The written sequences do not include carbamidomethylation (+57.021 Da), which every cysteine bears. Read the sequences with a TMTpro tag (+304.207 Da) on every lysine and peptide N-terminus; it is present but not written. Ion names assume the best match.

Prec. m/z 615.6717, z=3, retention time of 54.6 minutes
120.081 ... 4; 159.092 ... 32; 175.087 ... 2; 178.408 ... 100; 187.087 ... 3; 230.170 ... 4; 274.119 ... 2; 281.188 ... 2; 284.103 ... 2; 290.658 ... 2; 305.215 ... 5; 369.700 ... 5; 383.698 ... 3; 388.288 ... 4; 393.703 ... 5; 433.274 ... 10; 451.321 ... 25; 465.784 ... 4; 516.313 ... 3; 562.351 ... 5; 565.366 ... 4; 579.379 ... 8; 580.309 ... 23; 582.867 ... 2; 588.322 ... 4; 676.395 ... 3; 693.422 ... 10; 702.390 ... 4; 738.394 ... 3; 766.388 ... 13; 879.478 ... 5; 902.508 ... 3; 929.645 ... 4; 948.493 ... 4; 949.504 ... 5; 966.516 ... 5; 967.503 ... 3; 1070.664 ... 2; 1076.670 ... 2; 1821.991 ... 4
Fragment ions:
451.321 → y1 +K
579.379 → y2 +Q
693.422 → y3 +N
433.274 → b1 +Q
580.309 → b2 +M[+15.9949]
766.388 → b3 +W
879.478 → b4 +L
562.351 → y2-NH3
676.395 → y3-NH3
949.504 → y5-NH3
516.313 → b2-CH4SO
702.390 → b3-CH4SO
902.508 → b5-CH4SO
948.493 → b5-H2O
738.394 → a3
274.119 → internal SW
159.092 → immonium W
305.215 → cleaved tag
Peptide call: QM[+15.9949]WLSWNQK, secure, 99%
Modifications: oxidation on M2; Formula: C72[13C]14H131N17[15N]4O21S; Calculated mass: 1843.9900 Da; Share of listed intensity explained: 49%; Neutral mass: 1843.993 Da; Peptide ends: one end was not made by the enzyme

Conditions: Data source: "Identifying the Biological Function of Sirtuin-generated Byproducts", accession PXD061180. Organism: Homo sapiens. Sample conditions: strain: HCT116; material: cell lysate; extract: soluble fraction after 48-58 °C heat gradient; multiplexed treatments: water control, O-acetyl-ADP-ribose, ADP-ribose, nicotinamide, NAD, AMP (1 mM each). The digest was prepared with trypsin. Mass spectrometer: Orbitrap Fusion Lumos. Fragmentation method: HCD.